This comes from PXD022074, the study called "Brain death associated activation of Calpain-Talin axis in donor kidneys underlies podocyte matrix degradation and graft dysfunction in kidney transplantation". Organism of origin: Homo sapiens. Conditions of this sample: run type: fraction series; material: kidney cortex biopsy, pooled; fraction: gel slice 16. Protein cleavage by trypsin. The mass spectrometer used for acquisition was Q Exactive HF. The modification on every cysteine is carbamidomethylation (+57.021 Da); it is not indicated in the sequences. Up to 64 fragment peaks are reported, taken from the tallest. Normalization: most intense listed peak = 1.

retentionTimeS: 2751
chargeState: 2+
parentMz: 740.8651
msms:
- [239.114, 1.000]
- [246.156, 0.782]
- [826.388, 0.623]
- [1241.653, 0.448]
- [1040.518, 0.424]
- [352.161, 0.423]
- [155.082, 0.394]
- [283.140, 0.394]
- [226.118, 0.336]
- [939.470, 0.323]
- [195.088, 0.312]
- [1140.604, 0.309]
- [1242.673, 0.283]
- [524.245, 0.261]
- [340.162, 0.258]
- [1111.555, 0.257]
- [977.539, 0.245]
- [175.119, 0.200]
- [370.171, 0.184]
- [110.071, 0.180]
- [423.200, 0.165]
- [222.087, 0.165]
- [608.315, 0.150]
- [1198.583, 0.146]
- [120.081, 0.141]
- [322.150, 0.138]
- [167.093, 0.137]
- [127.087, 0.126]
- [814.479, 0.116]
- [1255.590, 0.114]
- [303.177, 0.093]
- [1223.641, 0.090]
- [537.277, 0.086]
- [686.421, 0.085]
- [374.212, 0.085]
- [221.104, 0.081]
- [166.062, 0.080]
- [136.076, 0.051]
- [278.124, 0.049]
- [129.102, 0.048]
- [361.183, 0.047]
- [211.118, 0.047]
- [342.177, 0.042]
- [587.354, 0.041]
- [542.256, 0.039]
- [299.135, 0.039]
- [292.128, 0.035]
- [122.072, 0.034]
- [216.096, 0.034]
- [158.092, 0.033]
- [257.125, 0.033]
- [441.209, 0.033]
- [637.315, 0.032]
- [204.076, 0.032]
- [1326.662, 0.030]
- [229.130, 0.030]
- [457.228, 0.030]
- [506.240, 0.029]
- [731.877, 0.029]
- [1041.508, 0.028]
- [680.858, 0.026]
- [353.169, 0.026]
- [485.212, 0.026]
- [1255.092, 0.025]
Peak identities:
- y1+ +R, 175.119
- y2+ +A, 246.156
- y3+ +G, 303.177
- y4+ +A, 374.212
- y5+ +Y, 537.277
- y6+ +A, 608.315
- y8+ +SM, 826.388
- y9+ +L, 939.470
- y10+ +T, 1040.518
- y11+ +A, 1111.555
- y12+ +S, 1198.583
- b2+ +(+26.02)-AG, 155.082
- b3+ +A, 226.118
- b4+ +G, 283.140
- b5+ +S, 370.171
- b6+ +A, 441.209
- b7+ +T, 542.256
- y1-NH3+, 158.092
- y2-NH3+, 229.130
- b5-H2O+, 352.161
- b6-H2O+, 423.200
- b7-H2O+, 524.245
- a2+, 127.087
- a5+, 342.177
- internal-AGS, 216.096
- internal-YAG, 292.128
- Y immonium, 136.076
Best match: (+26.02)-AGAGSATLSMAYAGAR
Chance of being right: 90%
Calculated mass: 1479.7140 Da | Share of listed intensity explained: 54% | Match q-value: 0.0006